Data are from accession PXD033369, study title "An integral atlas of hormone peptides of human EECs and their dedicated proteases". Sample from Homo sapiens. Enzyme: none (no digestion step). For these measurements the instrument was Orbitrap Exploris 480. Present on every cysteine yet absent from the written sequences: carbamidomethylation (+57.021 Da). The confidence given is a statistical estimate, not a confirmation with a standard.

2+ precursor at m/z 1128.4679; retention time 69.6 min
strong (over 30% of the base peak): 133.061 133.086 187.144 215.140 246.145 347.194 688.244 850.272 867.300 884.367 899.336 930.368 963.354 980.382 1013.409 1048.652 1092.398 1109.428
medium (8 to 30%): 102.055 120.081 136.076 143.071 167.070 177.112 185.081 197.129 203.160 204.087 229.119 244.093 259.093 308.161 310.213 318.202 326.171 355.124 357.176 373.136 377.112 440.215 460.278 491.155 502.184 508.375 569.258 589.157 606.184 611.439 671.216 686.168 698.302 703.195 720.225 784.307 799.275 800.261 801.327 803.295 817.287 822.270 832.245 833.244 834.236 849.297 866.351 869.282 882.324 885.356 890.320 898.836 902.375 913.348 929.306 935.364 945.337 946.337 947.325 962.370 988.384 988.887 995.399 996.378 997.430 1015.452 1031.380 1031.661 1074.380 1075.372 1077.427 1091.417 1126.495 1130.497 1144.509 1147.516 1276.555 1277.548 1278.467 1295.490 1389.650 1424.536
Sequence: DNM(+15.99)NDNFLEGEEENELTLN [near certain]
PTMs: oxidation on M3 | Formula: C91H138N24O41S | Monoisotopic mass: 2254.9172 Da | Precursor error: +1.8 ppm | Share of listed intensity explained: 52% | Cleavages seen: 13 of 18 | From protein: Secretogranin-1 (CHGB, P05060) | Protein's organism: Homo sapiens | Stretches of unproven order: D1-M3, G10-E11, E13-E15
Annotated peaks: {"246.145": "y2", "867.300": "b7", "215.140": "int LT", "133.061": "y1", "850.272": "b7-17", "187.144": "int LT-28", "1109.428": "b9", "963.354": "b8-17", "980.382": "b8", "1092.398": "b9-17", "347.194": "y3", "606.184": "b5", "377.112": "b3", "703.195": "b6-17", "244.093": "int EN", "720.225": "b6", "460.278": "y4", "1295.490": "b11", "491.155": "b4", "229.119": "y2-17", "1147.516": "y10", "373.136": "int EEN", "1278.467": "b11-17", "120.081": "imm. F", "1091.417": "b9-18", "1277.548": "y11 iso1", "962.370": "b8-18", "1389.650": "y12", "259.093": "int EE", "357.176": "int NEL", "1276.555": "y11", "102.055": "imm. E", "803.295": "b7-64", "1424.536": "b12", "197.129": "int LT-18", "355.124": "int EEN-18", "589.157": "b5-17", "1130.497": "y10-17"}